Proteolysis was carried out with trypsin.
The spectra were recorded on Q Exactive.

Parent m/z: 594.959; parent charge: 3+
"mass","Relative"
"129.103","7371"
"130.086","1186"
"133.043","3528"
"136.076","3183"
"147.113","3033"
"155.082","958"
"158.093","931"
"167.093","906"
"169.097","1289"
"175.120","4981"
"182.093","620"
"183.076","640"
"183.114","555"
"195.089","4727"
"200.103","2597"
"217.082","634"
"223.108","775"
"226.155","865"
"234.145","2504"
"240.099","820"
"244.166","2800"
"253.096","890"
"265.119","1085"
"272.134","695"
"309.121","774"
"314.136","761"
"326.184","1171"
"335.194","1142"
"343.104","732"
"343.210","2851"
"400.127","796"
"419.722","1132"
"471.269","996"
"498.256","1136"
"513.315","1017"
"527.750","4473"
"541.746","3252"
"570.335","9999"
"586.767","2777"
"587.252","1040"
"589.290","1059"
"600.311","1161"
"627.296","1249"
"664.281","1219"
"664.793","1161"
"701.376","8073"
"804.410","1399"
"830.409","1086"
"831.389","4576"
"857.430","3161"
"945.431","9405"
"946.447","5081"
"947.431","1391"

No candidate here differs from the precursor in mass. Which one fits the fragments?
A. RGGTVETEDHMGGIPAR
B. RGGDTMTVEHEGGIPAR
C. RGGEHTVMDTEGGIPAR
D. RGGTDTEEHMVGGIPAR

Candidate A, RGGTVETEDHMGGIPAR. Matched fragment ions of the b and y series: 12 for A, 6 for B, 5 for C and 5 for D.

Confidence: 0.99
Assignments: y1 175.120, y3 343.210, y5 513.315, y6 570.335, y7 701.376, y8 2+ 419.722, b5 471.269, b6 600.311, b8 830.409, b9 945.431, b10 2+ 541.746, b13 2+ 664.281, y1-NH3 158.093, y3-NH3 326.184, prec-NH3 3+ 589.290